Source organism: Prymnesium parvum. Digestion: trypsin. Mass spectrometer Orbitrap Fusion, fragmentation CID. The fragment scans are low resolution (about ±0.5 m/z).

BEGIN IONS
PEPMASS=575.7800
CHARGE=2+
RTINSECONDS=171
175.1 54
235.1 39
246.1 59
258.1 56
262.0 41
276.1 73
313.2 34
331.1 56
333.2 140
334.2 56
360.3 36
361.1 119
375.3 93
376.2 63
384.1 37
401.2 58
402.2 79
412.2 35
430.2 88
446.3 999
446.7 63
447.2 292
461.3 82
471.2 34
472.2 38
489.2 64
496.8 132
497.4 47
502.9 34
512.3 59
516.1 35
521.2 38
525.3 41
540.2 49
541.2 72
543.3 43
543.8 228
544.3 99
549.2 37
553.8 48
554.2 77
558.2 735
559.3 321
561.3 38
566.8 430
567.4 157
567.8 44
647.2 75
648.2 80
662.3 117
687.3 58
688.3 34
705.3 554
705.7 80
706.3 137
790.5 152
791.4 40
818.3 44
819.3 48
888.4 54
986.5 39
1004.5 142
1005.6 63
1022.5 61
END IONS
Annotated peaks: [(246.1, "b3"), (258.1, "y2-H2O"), (276.1, "y2"), (333.2, "y3"), (361.1, "b4"), (446.3, "y4"), (461.3, "a5"), (471.2, "b5-H2O"), (472.2, "b5-NH3"), (489.2, "b5"), (496.8, "y9++"), (525.3, "y10++"), (543.3, "y5-H2O"), (544.3, "y5-NH3"), (561.3, "y5"), (566.8, "p-H2O++"), (662.3, "y6"), (687.3, "b7-H2O"), (705.3, "b7"), (790.5, "y7"), (791.4, "y7 iso1"), (888.4, "y8-NH3"), (986.5, "b10-H2O"), (1004.5, "b10"), (1005.6, "b10 iso1")]
Proposed peptides: {"TGSDKTDIGEK": 0.99}
Mass error: -5.1 ppm
Matched intensity: 50%
Bond coverage: 10 of 10
Species: Prymnesium parvum
Observed mass: 1149.545 Da